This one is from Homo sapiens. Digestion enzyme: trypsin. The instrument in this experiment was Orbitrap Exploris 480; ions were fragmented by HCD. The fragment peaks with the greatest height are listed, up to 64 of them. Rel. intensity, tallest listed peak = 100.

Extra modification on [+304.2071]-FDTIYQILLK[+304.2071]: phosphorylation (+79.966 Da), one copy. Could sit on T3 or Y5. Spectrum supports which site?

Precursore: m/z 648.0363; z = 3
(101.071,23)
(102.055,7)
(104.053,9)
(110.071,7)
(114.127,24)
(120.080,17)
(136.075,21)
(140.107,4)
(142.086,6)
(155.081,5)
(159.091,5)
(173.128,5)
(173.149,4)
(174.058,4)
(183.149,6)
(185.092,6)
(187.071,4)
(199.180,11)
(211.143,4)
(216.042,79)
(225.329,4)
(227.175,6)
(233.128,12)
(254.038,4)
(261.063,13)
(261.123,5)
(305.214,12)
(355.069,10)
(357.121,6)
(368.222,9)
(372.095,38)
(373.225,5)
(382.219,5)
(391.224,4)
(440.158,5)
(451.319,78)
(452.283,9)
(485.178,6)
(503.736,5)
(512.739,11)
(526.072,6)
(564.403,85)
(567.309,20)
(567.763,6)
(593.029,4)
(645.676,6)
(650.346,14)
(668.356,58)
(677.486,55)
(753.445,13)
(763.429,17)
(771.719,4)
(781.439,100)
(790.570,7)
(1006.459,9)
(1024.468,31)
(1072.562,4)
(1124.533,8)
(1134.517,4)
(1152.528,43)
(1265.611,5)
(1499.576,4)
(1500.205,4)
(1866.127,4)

For b(3) at 668.356 and b(4) at 781.439, Y5 gives a match and placement on T3 gives none. Y5 carries the modification: [+304.2071]-FDTIY[+79.9663]QILLK[+304.2071].

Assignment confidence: high
Matched peaks: 101.071 immonium Q | 120.080 immonium F | 136.075 immonium Y | 199.180 IL-CO internal | 216.042 immonium Y(ph) | 227.175 IL internal | 305.214 whole tag | 357.121 IY[+79.9663] internal | 372.095 Y[+79.9663]Q internal | 451.319 y(1) | 452.283 b(1) | 485.178 IY[+79.9663]Q internal | 564.403 y(2) | 567.309 b(2) | 650.346 b(3)-H2O | 668.356 b(3) | 677.486 y(3) | 753.445 a(4) | 763.429 b(4)-H2O | 781.439 b(4) | 790.570 y(4) | 1006.459 b(5)-H2O | 1024.468 b(5) | 1124.533 a(6) | 1134.517 b(6)-H2O | 1152.528 b(6) | 1265.611 b(7)